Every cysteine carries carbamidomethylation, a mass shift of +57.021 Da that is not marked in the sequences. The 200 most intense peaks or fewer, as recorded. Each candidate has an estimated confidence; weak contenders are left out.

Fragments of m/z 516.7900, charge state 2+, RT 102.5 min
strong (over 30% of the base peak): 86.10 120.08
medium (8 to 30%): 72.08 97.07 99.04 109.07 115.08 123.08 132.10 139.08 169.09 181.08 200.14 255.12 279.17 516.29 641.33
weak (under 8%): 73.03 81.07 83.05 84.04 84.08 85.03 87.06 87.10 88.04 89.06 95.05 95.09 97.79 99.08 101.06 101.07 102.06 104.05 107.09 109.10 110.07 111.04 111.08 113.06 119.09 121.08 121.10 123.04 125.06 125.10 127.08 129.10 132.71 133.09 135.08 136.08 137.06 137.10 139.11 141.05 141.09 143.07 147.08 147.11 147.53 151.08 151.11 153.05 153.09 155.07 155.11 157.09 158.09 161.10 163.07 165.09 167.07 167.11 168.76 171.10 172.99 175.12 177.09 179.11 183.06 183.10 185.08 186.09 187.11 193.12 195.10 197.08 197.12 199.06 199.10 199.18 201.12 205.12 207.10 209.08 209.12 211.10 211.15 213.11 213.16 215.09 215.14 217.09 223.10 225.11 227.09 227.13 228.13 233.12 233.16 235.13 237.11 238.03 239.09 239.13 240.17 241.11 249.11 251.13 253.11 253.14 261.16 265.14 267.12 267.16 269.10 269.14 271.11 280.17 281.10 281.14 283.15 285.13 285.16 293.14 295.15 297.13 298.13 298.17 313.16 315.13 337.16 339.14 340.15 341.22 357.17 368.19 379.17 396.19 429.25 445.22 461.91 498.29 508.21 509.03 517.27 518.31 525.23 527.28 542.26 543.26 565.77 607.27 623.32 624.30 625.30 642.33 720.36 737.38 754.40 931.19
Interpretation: NLEGQVLFL
Conf.: confident
PTMs: none
Chemical formula: C48H77N11O14
Calculated mass: 1031.5651 Da
Bonds covered: 6 of 8
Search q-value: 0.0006
Organism: Giardia intestinalis
Neutral mass: 1031.565 Da
Order taken from the database: N1-L2, G4-Q5
What each peak is:
immonium V 72.08
immonium E-H2O 84.04
immonium L/I 86.10
a1 87.06
immonium L/I isotope 87.10
immonium Q 101.07
immonium E 102.06
immonium F 120.08
immonium F isotope 121.08
y1 132.10
GQ-CO internal 158.09
GQ internal 186.09
a2 200.14
VL internal 213.16
b2 228.13
y2-H2O 261.16
y2 279.17
GQV internal 285.16
EGQ internal 315.13
b3-NH3 340.15
QVL internal 341.22
b3 357.17
b4-H2O 396.19
b5-NH3 525.23
b5 542.26
b5 isotope 543.26
b6-H2O 623.32
b6-NH3 624.30
b6-NH3 isotope 625.30
b6 641.33
b6 isotope 642.33
b7-NH3 737.38

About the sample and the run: The sample was obtained from Giardia lamblia ATCC 50803. Conditions of this sample: material: trophozoite cells; medium: TYI-S-33; strain: WB-C6; genotype: parental, metronidazole sensitive. The sample was digested using trypsin. Mass spectrometer Q Exactive Plus, fragmentation HCD.